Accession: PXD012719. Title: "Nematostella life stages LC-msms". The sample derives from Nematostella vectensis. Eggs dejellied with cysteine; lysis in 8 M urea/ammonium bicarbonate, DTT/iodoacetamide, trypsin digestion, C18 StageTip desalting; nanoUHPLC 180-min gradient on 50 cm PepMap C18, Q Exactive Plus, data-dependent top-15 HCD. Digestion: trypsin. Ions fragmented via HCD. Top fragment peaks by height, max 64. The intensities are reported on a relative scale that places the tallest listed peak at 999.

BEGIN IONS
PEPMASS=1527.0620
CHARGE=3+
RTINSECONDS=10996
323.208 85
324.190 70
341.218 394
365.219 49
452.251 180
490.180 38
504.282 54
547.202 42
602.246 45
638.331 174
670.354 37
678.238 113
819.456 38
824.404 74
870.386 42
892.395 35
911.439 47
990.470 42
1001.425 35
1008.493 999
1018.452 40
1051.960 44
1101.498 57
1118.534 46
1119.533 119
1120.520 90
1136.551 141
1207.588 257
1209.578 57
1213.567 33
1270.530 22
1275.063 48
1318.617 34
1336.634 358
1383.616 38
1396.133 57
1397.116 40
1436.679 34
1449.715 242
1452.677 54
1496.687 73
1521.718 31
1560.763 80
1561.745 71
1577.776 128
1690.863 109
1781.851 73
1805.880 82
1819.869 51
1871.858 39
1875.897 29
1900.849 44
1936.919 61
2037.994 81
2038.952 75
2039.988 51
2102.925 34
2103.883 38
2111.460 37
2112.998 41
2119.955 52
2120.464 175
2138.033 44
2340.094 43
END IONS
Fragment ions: 365.219 is y3 | 452.251 is y4 | 638.331 is y5 | 824.404 is y6 | 911.439 is y7 | 1008.493 is y8 | 1136.551 is y9 | 1207.588 is y10 | 1336.634 is y11 | 1449.715 is y12 | 1577.776 is y13 | 1690.863 is y14 | 1805.880 is y15 | 1936.919 is y16 | 2037.994 is y17 | 2119.955 is y37²⁺ | 341.218 is b3 | 670.354 is b6 | 1018.452 is b9 | 990.470 is y8-H2O | 1118.534 is y9-H2O | 1119.533 is y9-NH3 | 1318.617 is y11-H2O | 1560.763 is y13-NH3 | 2111.460 is y37-NH3²⁺ | 323.208 is b3-H2O | 324.190 is b3-NH3 | 870.386 is b8-NH3 | 1001.425 is b9-NH3 | 1819.869 is b16-NH3 | 1213.567 is b22-NH3²⁺ | 490.180 is internal PTMC[Carbamidomethyl] | 547.202 is internal PTMC[Carbamidomethyl]G | 678.238 is internal PTMC[Carbamidomethyl]GM | 2120.464 is y37²⁺ 13C
Candidate: QLVPTMC[Carbamidomethyl]GMPLNMHLISSMVSDVTMDLQIEAQPSWWSFAK
Assignment confidence: 90%
Theoretical neutral mass: 4578.1588 Da
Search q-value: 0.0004
Source protein: Vitellogenin (NEMVEDRAFT_v1g205229, A7S177)
Organism: Nematostella vectensis
Order not fixed by the main ion series: Q1-V3, P4-M6, C7-M9, P10-V23, F38-K40